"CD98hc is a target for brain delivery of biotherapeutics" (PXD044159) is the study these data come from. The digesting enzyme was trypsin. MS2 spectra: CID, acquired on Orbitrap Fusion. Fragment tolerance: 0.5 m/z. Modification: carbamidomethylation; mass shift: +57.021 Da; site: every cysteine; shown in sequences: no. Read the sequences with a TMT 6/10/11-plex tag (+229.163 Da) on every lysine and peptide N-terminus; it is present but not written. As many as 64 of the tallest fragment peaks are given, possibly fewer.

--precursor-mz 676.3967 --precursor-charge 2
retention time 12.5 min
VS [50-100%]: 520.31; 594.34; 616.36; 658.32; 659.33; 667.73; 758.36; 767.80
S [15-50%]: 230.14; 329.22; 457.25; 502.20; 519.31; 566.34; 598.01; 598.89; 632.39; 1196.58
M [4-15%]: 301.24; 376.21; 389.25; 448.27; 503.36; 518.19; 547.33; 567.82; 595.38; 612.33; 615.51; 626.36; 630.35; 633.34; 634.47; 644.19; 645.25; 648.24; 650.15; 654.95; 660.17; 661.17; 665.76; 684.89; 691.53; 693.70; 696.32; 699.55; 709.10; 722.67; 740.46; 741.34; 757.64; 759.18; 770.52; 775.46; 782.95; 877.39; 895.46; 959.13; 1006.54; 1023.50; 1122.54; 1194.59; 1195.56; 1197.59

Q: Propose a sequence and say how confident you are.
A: VQHPNGNK
Confidence in the match: 99%

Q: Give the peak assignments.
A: y1 +K (376.21), y3 +GN (547.33), y5 +PN (758.36), y6 +H (895.46), y6++ (448.27), y7 +Q (1023.50), b1 +V (329.22), b2 +Q (457.25), b3 +H (594.34), b4 +P (691.53), y7-NH3 (1006.54), a1 (301.24), a3 (566.34), precursor-H2O++ (667.73), b3 isotope (595.38), y5 isotope (759.18)

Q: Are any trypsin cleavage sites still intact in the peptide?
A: None were missed.